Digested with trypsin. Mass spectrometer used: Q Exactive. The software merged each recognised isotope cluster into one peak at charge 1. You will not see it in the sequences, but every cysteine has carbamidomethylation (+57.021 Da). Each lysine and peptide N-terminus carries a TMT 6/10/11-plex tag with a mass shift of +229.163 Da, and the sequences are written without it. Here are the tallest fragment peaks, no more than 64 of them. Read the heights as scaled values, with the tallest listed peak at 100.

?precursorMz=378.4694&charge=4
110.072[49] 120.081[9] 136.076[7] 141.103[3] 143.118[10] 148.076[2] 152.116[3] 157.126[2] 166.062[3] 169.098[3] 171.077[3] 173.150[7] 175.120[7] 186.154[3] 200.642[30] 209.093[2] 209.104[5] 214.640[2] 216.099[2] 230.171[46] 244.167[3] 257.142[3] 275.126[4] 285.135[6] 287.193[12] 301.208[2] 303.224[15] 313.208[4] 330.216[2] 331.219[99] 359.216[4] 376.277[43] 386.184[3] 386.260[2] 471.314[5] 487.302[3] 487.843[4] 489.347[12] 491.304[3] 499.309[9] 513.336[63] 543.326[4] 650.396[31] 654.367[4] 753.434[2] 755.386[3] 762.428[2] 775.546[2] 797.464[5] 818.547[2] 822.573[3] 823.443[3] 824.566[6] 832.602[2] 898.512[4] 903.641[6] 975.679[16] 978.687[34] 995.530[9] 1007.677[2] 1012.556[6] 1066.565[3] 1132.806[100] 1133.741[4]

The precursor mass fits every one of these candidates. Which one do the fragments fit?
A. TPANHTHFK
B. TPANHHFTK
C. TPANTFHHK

C
b and y ion matches: 5 for A, 5 for B and 8 for C.

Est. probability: 99%
Peak annotations: 110.072 [immonium H], 120.081 [immonium F], 141.103 [int(PA-CO)], 169.098 [int(PA)], 216.099 [int(NT)], 230.171 [tag ion], 257.142 [int(FH-CO)], 275.126 [int(HH)], 285.135 [int(FH)], 303.224 [a1], 331.219 [b1], 376.277 [y1], 386.184 [int(TFH)], 471.314 [a3], 499.309 [b3], 513.336 [y2], 650.396 [y3], 797.464 [y4], 898.512 [y5], 995.530 [y6-NH3], 1012.556 [y6], 1066.565 [y7-NH3]